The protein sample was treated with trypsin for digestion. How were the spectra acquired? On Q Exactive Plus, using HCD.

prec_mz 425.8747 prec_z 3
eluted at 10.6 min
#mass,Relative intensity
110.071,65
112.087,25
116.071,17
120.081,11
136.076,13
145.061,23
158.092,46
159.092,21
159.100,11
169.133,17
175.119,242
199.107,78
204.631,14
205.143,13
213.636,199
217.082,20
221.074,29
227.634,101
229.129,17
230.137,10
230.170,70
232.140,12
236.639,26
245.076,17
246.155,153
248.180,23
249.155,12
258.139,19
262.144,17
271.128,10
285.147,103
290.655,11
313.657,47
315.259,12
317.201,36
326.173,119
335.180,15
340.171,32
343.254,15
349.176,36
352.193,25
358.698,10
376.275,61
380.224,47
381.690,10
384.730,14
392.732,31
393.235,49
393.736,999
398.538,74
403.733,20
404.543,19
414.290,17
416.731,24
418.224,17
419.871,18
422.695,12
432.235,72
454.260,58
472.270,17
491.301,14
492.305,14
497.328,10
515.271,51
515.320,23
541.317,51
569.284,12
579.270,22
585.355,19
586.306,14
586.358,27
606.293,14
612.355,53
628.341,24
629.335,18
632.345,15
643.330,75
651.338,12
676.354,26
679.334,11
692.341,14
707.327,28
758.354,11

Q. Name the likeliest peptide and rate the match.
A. [TMT6plex]-SHN[Deamidated]GAM[Oxidation]WAR [99%]

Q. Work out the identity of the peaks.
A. 175.119 y1, 246.155 y2, 432.235 y3, 579.270 y4, 707.327 y6, 317.201 b1, 454.260 b2, 227.634 b2 2+, 569.284 b3, 285.147 b3 2+, 313.657 b4 2+, 349.176 b5 2+, 422.695 b6 2+, 158.092 y1-NH3, 229.129 y2-NH3, 515.271 y4-CH4SO, 586.306 y5-CH4SO, 643.330 y6-CH4SO, 758.354 y7-CH4SO, 679.334 b5-H2O, 340.171 b5-H2O 2+, 404.543 precursor-CH4SO 3+, 419.871 precursor-H2O 3+, 110.071 immonium H, 112.087 immonium R-NH3, 159.092 immonium W, 230.170 intact tag